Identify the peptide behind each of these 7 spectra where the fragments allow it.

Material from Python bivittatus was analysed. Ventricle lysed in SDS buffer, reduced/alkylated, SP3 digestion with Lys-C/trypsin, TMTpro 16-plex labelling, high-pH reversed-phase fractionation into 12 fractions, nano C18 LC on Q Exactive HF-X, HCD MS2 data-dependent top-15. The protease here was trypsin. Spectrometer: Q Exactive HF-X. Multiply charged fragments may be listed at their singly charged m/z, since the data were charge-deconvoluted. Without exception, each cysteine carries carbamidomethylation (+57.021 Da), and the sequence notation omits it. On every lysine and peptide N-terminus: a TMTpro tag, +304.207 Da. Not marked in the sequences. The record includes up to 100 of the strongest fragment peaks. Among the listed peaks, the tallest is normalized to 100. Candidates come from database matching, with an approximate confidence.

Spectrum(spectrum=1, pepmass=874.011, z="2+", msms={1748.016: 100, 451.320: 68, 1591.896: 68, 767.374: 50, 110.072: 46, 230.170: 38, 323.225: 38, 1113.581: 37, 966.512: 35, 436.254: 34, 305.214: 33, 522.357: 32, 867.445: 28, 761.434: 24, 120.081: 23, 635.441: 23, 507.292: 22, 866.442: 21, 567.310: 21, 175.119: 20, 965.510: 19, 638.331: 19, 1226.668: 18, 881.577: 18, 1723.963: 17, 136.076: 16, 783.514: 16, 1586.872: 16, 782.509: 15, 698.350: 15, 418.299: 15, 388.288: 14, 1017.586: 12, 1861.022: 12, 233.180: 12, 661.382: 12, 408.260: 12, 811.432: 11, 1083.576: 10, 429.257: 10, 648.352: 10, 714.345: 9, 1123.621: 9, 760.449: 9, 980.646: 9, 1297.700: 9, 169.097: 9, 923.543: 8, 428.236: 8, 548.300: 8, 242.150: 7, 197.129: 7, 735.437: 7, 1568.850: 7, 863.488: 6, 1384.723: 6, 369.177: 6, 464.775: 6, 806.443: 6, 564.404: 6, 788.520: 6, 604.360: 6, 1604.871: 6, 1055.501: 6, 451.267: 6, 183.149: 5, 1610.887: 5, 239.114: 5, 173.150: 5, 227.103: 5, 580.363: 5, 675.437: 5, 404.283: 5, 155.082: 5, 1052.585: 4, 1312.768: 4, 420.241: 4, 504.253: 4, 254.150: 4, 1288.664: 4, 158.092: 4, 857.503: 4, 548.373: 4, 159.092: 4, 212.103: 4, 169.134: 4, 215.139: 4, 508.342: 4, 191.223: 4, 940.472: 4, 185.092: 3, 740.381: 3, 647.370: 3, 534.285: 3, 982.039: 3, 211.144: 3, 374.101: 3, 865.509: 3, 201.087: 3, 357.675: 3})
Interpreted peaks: 451.320 y(1); 522.357 y(2); 635.441 y(3); 782.509 y(4); 881.577 y(5); 980.646 y(6); 436.254 b(1); 507.292 b(2); 638.331 b(3); 767.374 b(4); 866.442 b(5); 965.510 b(6); 408.260 a(1); 120.081 Imm-F; 305.214 cleaved tag
Candidate: MAMEVVFLAK
Estimated confidence: 0.99
Modified residues: only the fixed ones | Chemical formula: C68[13C]14H137N13[15N]4O19S2 | Matched intensity: 29% | Protein: Agrin (AGRN, A0A9F2QBI9) | Stretches of unproven order: none

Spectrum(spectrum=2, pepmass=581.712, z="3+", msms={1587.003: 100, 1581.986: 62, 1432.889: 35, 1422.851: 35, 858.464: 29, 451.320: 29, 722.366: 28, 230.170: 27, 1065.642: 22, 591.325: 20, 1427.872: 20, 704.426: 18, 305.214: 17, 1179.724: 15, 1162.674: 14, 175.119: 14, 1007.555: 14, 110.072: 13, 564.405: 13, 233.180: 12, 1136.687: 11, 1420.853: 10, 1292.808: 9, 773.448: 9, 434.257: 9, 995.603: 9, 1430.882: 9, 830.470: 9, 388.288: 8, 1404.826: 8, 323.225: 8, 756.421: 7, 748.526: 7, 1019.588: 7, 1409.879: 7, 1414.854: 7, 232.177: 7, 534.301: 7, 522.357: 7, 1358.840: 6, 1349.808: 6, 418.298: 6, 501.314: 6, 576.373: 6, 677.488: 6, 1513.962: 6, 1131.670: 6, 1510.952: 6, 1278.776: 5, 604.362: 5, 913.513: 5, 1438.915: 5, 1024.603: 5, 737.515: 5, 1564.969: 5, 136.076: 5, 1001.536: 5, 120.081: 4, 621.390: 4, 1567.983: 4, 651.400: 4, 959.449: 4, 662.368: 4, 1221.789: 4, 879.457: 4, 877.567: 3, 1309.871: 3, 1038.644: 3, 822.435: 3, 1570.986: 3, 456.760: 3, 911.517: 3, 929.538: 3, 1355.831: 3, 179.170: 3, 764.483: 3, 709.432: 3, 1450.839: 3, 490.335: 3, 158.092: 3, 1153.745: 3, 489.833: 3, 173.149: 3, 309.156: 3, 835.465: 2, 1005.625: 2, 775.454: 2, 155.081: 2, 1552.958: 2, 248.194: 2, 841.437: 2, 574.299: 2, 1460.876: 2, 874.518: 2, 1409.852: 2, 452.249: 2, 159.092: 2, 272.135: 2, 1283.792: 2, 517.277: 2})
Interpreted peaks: 451.320 y(1); 564.405 y(2); 677.488 y(3); 748.526 y(4); 877.567 y(5); 1309.871 y(6); 434.257 b(1); 995.603 b(3); 1179.724 b(5); 1292.808 b(6); 305.214 cleaved tag
Candidate: EKEALIK
Estimated confidence: 0.45
Competing matches: EKEALLK (0.45)

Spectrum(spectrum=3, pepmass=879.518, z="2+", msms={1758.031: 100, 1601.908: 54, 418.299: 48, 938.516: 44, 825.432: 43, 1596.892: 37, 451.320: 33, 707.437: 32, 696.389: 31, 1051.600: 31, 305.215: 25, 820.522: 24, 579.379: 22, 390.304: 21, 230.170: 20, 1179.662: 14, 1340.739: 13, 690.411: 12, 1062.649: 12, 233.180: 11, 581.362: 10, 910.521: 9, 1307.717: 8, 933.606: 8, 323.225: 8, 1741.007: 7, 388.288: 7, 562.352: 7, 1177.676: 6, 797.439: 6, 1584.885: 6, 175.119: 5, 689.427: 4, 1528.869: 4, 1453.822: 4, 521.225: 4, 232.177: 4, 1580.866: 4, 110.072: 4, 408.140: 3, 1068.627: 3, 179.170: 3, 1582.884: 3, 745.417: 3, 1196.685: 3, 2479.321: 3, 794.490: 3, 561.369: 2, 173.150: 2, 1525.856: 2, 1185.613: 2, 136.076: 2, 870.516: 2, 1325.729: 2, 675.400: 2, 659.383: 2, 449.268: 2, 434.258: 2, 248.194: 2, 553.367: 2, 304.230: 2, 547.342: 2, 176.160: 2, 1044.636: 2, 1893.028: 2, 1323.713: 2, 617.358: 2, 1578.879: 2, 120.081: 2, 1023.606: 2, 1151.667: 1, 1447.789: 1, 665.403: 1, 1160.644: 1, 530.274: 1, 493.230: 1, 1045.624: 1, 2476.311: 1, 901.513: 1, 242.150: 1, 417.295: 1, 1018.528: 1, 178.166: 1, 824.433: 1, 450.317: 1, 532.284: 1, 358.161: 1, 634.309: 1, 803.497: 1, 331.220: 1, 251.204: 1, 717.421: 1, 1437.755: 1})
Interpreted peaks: 451.320 y(1); 579.379 y(2); 707.437 y(3); 820.522 y(4); 933.606 y(5); 1062.649 y(6); 1177.676 y(7); 1340.739 y(8); 418.299 b(1); 581.362 b(2); 696.389 b(3); 825.432 b(4); 938.516 b(5); 1051.600 b(6); 1179.662 b(7); 1307.717 b(8); 561.369 y(2)-H2O; 562.352 y(2)-NH3; 689.427 y(3)-H2O; 690.411 y(3)-NH3; 803.497 y(4)-NH3; 1044.636 y(6)-H2O; 1045.624 y(6)-NH3; 1160.644 y(7)-NH3; 1323.713 y(8)-NH3; 390.304 a(1); 553.367 a(2); 797.439 a(4); 910.521 a(5); 1023.606 a(6); 1151.667 a(7); 870.516 parent-H2O++; 1758.031 parent; 242.150 int IQ; 358.161 int DEI; 408.140 int YDE; 521.225 int YDEI; 136.076 Imm-Y; 305.215 cleaved tag
Candidate: IYDEIIQQK
Estimated confidence: 0.99
Modified residues: only the fixed ones | Chemical formula: C68[13C]14H134N14[15N]4O23 | Matched intensity: 71% | Protein: Prolow-density lipoprotein receptor-related protein 1 (LRP1, A0A9F2R5H0) | Stretches of unproven order: none

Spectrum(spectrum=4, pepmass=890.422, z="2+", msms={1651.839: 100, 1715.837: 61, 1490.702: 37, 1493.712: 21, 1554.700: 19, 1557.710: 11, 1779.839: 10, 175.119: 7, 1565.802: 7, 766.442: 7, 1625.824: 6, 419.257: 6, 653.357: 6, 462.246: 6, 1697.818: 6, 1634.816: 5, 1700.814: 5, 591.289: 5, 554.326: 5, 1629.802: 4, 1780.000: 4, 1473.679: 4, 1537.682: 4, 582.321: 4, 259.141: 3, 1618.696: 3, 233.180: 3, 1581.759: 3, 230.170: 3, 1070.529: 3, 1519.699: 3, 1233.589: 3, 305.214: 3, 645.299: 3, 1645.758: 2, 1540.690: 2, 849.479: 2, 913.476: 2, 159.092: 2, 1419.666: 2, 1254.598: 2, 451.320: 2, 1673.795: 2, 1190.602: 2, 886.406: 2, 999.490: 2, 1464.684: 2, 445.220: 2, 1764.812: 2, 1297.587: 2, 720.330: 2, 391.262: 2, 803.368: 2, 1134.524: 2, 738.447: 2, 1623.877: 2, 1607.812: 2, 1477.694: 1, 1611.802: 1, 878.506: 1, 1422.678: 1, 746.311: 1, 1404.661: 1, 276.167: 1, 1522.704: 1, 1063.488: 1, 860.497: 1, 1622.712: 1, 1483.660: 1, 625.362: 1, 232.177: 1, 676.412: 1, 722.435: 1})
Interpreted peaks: 175.119 y(1); 276.167 y(2); 462.246 y(3); 591.289 y(4); 720.330 y(5); 419.257 b(1); 582.321 b(2); 653.357 b(3); 766.442 b(4); 913.476 b(5); 259.141 y(2)-NH3; 445.220 y(3)-NH3; 803.368 y(6)-CH4SO; 1063.488 y(8)-CH4SO; 1134.524 y(9)-CH4SO; 1297.587 y(10)-CH4SO; 849.479 b(5)-CH4SO; 1254.598 b(8)-CH4SO; 391.262 a(1); 554.326 a(2); 625.362 a(3); 738.447 a(4); 1779.839 parent; 159.092 Imm-W; 305.214 cleaved tag
Candidate: NYALM[+15.9949]M[+15.9949]EEWTR
Estimated confidence: 0.90
Modified residues: oxidation on M5 and oxidation on M6 | Chemical formula: C71[13C]7H119N17[15N]2O24S2 | Matched intensity: 19% | Protein: Protein kinase C and casein kinase substrate in neurons protein 3-like isoform X1 (LOC103054297, A0A9F5J1V1) | Stretches of unproven order: none

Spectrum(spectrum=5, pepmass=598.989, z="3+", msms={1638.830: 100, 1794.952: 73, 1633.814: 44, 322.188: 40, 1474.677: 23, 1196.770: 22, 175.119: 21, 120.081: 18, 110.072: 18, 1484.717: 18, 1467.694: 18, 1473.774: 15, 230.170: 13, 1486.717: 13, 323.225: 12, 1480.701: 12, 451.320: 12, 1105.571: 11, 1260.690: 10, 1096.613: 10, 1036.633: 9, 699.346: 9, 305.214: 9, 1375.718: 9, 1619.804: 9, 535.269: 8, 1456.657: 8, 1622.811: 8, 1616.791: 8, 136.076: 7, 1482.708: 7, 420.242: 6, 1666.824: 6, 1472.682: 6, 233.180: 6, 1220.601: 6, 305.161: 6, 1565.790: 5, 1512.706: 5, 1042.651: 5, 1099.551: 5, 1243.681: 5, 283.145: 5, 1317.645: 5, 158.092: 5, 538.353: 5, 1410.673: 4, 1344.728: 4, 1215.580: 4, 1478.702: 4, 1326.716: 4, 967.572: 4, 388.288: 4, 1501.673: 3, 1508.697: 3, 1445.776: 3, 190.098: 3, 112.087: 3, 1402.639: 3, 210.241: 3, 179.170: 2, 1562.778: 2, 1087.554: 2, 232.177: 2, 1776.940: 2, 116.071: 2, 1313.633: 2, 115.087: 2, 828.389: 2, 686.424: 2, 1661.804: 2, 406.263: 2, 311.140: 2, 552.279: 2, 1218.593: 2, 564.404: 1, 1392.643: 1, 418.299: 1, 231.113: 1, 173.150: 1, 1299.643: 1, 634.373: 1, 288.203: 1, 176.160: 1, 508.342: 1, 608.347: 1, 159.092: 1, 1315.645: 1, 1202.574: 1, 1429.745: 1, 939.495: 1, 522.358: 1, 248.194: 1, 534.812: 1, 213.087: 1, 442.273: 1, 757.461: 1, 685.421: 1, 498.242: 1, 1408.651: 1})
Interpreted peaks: 175.119 y(1); 322.188 y(2); 552.279 y(4); 699.346 y(5); 828.389 y(6); 1260.690 y(7); 1375.718 y(8); 420.242 b(1); 535.269 b(2); 967.572 b(3); 1096.613 b(4); 1243.681 b(5); 1344.728 b(6); 1473.774 b(7); 158.092 y(1)-NH3; 305.161 y(2)-NH3; 1326.716 b(6)-H2O; 1445.776 a(7); 1794.952 parent; 112.087 Imm-R-NH3; 120.081 Imm-F; 305.214 cleaved tag
Candidate: DDKEFTEFR
Estimated confidence: 0.99
Modified residues: only the fixed ones | Chemical formula: C68[13C]14H125N15[15N]4O25 | Matched intensity: 34% | Protein: Protein NipSnap homolog 2 (NIPSNAP2, A0A9F2QXC0) | Stretches of unproven order: none

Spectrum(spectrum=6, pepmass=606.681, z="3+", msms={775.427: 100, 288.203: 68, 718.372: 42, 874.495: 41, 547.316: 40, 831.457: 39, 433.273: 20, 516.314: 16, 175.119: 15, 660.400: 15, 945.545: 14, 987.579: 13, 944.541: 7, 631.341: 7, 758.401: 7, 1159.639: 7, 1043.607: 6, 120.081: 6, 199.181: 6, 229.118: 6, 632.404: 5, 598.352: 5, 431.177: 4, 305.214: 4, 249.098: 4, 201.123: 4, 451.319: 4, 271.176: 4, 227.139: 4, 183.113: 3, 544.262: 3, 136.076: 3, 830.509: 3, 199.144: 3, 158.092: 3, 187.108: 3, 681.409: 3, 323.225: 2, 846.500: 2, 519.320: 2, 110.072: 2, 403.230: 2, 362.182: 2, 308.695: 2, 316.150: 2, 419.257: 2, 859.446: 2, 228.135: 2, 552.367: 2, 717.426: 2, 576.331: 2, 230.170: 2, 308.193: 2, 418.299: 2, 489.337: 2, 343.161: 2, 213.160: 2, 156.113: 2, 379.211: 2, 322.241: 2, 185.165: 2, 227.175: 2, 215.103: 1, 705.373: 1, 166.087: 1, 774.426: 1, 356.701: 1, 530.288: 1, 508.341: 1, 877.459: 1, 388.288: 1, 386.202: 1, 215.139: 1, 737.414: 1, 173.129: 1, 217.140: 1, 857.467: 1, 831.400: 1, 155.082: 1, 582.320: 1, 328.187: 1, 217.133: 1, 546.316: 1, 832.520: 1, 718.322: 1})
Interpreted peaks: 175.119 y(1); 288.203 y(2); 403.230 y(3); 516.314 y(4); 631.341 y(5); 718.372 y(6); 831.457 y(7); 944.541 y(8); 1043.607 y(9); 433.273 b(1); 547.316 b(2); 660.400 b(3); 775.427 b(4); 874.495 b(5); 987.579 b(6); 158.092 y(1)-NH3; 271.176 y(2)-NH3; 386.202 y(3)-NH3; 530.288 b(2)-NH3; 758.401 b(4)-NH3; 857.467 b(5)-NH3; 519.320 a(2); 632.404 a(3); 846.500 a(5); 173.129 int IS-CO; 183.113 int IS-H2O; 185.165 int VL-CO; 187.108 int DV-CO; 199.181 int LI-CO; 201.123 int IS; 213.160 int VL; 215.103 int DV; 227.175 int LI; 228.135 int NL; 229.118 int LD; 316.150 int ISD; 328.187 int LDV; 343.161 int NLD; 431.177 int SDLD; 305.214 cleaved tag
Candidate: QNLDVLISDLDIR
Estimated confidence: 0.99
Modified residues: only the fixed ones | Chemical formula: C73[13C]7H137N19[15N]2O26 | Matched intensity: 82% | Protein: Carnitine O-acetyltransferase-like (LOC103061174, A0A9F2RDR9) | Stretches of unproven order: none

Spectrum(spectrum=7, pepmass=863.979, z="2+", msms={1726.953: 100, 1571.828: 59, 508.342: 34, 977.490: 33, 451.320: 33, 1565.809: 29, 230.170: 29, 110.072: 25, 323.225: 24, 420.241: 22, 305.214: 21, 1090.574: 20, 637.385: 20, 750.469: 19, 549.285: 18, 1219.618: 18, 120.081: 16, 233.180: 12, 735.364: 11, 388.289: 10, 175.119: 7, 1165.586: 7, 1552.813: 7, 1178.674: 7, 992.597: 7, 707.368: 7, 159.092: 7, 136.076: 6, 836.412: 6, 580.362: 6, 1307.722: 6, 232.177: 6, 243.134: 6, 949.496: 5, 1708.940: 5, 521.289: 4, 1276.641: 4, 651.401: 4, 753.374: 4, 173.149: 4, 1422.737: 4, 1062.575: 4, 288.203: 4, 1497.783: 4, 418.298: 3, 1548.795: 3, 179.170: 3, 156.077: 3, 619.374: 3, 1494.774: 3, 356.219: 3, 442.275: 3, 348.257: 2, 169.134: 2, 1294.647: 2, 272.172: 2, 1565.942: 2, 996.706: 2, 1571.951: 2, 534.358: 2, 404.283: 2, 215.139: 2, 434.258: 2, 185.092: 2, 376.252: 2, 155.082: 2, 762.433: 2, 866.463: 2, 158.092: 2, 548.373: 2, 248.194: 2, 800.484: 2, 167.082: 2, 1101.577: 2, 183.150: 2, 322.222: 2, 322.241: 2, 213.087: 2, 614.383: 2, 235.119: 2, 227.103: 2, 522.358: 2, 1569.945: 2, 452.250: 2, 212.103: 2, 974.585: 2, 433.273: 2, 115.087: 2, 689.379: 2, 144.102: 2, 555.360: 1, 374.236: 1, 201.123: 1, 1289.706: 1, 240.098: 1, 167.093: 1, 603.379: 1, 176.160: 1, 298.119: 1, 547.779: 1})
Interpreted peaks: 451.320 y(1); 508.342 y(2); 637.385 y(3); 750.469 y(4); 992.597 y(6); 1178.674 y(7); 1307.722 y(8); 420.241 b(1); 549.285 b(2); 735.364 b(3); 977.490 b(5); 1090.574 b(6); 1219.618 b(7); 1276.641 b(8); 619.374 y(3)-H2O; 974.585 y(6)-H2O; 1289.706 y(8)-H2O; 521.289 a(2); 707.368 a(3); 949.496 a(5); 1062.575 a(6); 1726.953 parent; 356.219 int ELL; 159.092 Imm-W; 305.214 cleaved tag
Candidate: DEWELLEGK
Estimated confidence: 0.99
Modified residues: only the fixed ones | Chemical formula: C66[13C]14H125N13[15N]4O24 | Matched intensity: 51% | Protein: von Willebrand factor A domain-containing protein 5A-like (LOC103064954, A0A9F2WG99) | Stretches of unproven order: E4-L5